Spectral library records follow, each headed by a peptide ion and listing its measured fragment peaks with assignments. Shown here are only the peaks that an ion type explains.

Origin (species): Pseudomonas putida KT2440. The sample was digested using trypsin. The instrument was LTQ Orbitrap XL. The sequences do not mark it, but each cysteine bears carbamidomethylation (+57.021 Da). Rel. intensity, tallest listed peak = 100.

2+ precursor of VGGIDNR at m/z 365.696
72.081 100 immonium V
86.097 22 immonium L/I
129.102 24 a2
157.097 11 b2
175.119 3 y1
289.162 18 y2
404.188 6 y3
574.295 10 y5
631.315 45 y6
Match confidence: 0.98

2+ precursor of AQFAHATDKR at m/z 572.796
84.081 7 immonium K-17
175.119 27 y1
200.103 42 b2
303.214 100 y2
347.173 12 b3
364.195 12 y6(2+)
473.250 18 y8(2+)
555.258 8 b5
590.325 9 y5
727.388 23 y6
798.419 4 y7
842.379 30 b8
945.487 14 y8
Match confidence: 0.99